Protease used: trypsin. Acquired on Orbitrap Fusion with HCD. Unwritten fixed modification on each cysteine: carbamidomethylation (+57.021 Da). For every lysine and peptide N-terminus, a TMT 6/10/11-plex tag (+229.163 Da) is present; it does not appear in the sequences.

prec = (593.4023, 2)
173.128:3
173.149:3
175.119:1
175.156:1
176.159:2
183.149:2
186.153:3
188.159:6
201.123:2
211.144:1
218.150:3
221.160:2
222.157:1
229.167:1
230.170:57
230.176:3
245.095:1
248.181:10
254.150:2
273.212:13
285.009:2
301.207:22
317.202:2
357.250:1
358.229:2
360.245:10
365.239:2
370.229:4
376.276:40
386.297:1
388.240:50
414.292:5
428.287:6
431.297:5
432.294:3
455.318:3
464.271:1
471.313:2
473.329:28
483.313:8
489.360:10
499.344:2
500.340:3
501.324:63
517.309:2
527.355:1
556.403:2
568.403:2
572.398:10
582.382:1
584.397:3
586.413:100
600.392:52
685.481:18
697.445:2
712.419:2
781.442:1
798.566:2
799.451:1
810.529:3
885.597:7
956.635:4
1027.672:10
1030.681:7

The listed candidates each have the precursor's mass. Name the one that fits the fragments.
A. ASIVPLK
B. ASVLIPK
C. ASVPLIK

A, which is ASIVPLK. For the b and y ions, the match counts are 12 for A, 9 for B and 8 for C.

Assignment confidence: 0.98
Labelled peaks:
376.276  y1
489.360  y2
586.413  y3
685.481  y4
798.566  y5
885.597  y6
301.207  b1
388.240  b2
501.324  b3
600.392  b4
697.445  b5
810.529  b6
568.403  y3-H2O
370.229  b2-H2O
483.313  b3-H2O
582.382  b4-H2O
273.212  a1
360.245  a2
473.329  a3
572.398  a4
584.397  parent-H2O 2+
173.128  internal-SI-CO
183.149  internal-PL-CO
201.123  internal-SI
211.144  internal-PL
230.170  intact tag